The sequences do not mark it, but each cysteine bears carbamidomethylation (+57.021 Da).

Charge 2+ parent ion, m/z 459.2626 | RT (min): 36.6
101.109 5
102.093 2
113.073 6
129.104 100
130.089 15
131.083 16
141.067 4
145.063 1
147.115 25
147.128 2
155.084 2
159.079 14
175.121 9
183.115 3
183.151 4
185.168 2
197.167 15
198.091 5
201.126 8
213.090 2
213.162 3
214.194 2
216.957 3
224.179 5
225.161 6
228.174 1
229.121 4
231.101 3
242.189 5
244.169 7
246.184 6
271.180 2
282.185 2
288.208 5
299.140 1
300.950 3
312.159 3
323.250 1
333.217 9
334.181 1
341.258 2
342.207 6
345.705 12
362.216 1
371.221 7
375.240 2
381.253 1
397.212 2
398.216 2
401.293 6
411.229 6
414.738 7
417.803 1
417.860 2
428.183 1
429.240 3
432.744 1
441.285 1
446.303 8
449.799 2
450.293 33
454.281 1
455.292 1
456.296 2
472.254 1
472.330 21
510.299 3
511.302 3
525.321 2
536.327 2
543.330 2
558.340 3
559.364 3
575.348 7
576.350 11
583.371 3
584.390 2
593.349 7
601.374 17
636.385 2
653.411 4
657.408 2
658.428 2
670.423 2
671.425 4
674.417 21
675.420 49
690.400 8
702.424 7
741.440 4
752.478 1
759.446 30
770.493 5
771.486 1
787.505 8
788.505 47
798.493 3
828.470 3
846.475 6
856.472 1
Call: ASGTEALLR
Assignment confidence: secure, 99%
Chemical formula: C38H68N12O14 | Monoisotopic mass: 916.4978 Da | Error: +14.0 ppm | Intensity explained: 23% | Bond coverage: 8 of 8 | From protein: Phosphoglucosamine mutase (glmM, A0A2R7ZWE5) | Neutral mass: 916.511 Da | Order taken from the database: none
Peaks accounted for: a2 (131.083); b2-H2O (141.067); b2 (159.079); y1 (175.121); b3-H2O (198.091); y2-NH3 (271.180); y2 (288.208); b4-H2O (299.140); y7-H2O 2+ (371.221); y3 (401.293); y8-H2O 2+ (414.738); b5-H2O (428.183); y4 (472.330); y5 (601.374); y6 (702.424); y7-H2O (741.440); y7 (759.446); y8-H2O (828.470); y8 (846.475)
Likely also present: KLVELSVK/2 at m/z 458.30, with y1 (147.115); b2 (242.189); y2 (246.184); y3 (333.217); b3 (341.258); y4 (446.303); y5 (575.348); b6 (670.423); y6 (674.417); y7 (787.505)

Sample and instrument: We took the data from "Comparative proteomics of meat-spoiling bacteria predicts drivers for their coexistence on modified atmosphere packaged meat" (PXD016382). Experimental condition: material: bacterial cells; medium: meat simulation medium; time: exponential growth phase. Enzyme used for proteolysis: trypsin. For these measurements the instrument was Q Exactive HF-X and fragmentation was done by HCD.